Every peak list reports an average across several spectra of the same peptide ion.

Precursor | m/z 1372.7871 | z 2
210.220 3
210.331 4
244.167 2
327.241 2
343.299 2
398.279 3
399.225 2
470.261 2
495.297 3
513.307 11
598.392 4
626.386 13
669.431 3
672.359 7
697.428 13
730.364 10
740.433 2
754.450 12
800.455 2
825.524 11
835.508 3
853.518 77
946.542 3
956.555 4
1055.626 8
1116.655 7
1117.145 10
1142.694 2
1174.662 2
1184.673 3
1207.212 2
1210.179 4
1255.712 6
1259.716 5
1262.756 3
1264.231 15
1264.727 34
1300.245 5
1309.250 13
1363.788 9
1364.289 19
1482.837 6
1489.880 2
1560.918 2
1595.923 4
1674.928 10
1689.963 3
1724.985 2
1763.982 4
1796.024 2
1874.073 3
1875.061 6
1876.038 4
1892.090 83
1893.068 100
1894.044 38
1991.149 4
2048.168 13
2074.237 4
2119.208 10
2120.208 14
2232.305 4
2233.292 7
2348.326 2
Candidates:
- KVVADIAGVPAQINIAEVRKPELDAK (0.99)
Formula: C122H210N34O37
Monoisotopic mass: 2743.5596 Da
Cleavages seen: 16 of 25
Source protein: Small ribosomal subunit protein uS3 (rpsC, P0A7V3)
Protein's organism: Escherichia coli
Residues the ladder does not order: K1-V3, P10-Q12, N14-I15, P21-D24, A25-K26
Annotated peaks:
327.241	b3
398.279	b4
399.225	int VADI
495.297	b5-H2O
513.307	b5
598.392	a6
626.386	b6
669.431	a7
672.359	y6
697.428	b7
754.450	b8
800.455	y7
825.524	a9
835.508	b9-H2O
853.518	b9
946.542	y17 2+
956.555	y8
1055.626	y9
1116.655	y21 2+
1117.145	y21 2+ isotope
1184.673	y10
1255.712	y11
1262.756	b13
1264.231	b24 2+
1264.727	b24 2+ isotope
1300.245	y25-NH3 2+
1363.788	precursor-H2O 2+
1364.289	precursor-NH3 2+
1482.837	y13
1489.880	b15
1560.918	b16
1595.923	y14
1689.963	b17
1874.073	y17-H2O
1875.061	y17-NH3
1876.038	y17-NH3 isotope
1892.090	y17
1893.068	y17 isotope
1894.044	y17 2nd isotope
1991.149	y18
2048.168	y19
2119.208	y20
2120.208	y20 isotope
2232.305	y21
2233.292	y21 isotope

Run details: Sampled organism(s): Escherichia coli. Dissociation method: HCD.